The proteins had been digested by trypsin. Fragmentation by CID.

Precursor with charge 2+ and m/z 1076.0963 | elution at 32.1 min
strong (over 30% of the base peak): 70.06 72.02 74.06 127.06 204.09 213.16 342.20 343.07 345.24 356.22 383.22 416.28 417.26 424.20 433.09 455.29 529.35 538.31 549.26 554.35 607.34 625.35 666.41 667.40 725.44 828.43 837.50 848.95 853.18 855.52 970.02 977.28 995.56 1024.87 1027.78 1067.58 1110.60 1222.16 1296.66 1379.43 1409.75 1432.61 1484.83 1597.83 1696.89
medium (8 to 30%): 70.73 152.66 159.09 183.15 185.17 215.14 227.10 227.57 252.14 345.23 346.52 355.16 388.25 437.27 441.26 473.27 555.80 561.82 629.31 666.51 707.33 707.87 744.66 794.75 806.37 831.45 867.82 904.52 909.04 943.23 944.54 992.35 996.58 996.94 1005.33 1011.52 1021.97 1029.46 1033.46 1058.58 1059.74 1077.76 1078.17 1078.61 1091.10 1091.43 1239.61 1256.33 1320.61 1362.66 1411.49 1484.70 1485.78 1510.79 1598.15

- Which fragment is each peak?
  {"74.06": "imm. T", "159.09": "imm. W", "213.16": "b2", "342.20": "b3", "345.23": "y3", "356.22": "LEL internal", "437.27": "b4-H2O", "455.29": "b4", "529.35": "y5", "554.35": "b5", "555.80": "y10++", "666.41": "y6", "837.50": "b8-H2O", "848.95": "y15++", "855.52": "b8", "970.02": "y17++", "995.56": "y9", "1067.58": "precursor-NH3++", "1110.60": "y10", "1296.66": "y11", "1409.75": "y12", "1485.78": "b13", "1510.79": "y13", "1597.83": "y14", "1696.89": "y15"}

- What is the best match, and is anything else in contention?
  VLELVSTIWDSELHIAGLR, 99%

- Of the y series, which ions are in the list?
  y3, y5, y6, y9, y10, y11, y12, y13, y14, y15 and y17.

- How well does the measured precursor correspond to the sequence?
  From the calculated m/z, 1076.0941, an error of +2.1 ppm follows.

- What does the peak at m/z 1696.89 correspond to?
  m/z 1696.89 is labelled y15, which refers to the last 15 residues (VSTIWDSELHIAGLR), charge 1+.